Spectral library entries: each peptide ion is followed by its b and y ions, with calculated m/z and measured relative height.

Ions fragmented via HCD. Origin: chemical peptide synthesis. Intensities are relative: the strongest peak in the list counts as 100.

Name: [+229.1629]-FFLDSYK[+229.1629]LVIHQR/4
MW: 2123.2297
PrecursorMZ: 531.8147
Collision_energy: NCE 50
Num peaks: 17
175.1190 36 y(1)
220.6219 9 y(3)(2+)
303.1775 20 y(2)
377.2386 100 b(1)
440.2365 28 y(3)
524.3070 85 b(2)
553.3205 31 y(4)
561.8691 3 y(7)(2+)
637.3911 20 b(3)
643.4008 1 y(8)(2+)
652.3889 13 y(5)
680.3893 7 b(7)(2+)
686.9167 1 y(9)(2+)
752.4180 53 b(4)
765.4730 6 y(6)
839.4501 11 b(5)
1002.5134 3 b(6)

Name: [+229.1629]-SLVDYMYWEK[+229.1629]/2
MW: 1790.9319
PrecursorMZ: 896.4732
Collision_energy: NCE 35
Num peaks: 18
317.2022 45 b(1)
376.2757 62 y(1)
430.2863 50 b(2)
505.3183 34 y(2)
529.3547 32 b(3)
644.3817 100 b(4)
691.3976 35 y(3)
807.4450 33 b(5)
854.4610 28 y(4)
938.4855 33 b(6)
985.5015 13 y(5)
1101.5488 20 b(7)
1148.5648 26 y(6)
1263.5917 12 y(7)
1287.6281 5 b(8)
1362.6602 5 y(8)
1416.6707 6 b(9)
1475.7443 2 y(9)

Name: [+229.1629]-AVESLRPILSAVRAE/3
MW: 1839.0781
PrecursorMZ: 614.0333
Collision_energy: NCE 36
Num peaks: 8
443.2714 100 b(6)(2+)
529.3184 40 b(3)
616.3503 40 b(4)
632.3362 20 y(6)
656.3908 40 y(12)(2+)
683.9164 40 b(11)(2+)
745.4203 20 y(7)
955.5571 60 y(9)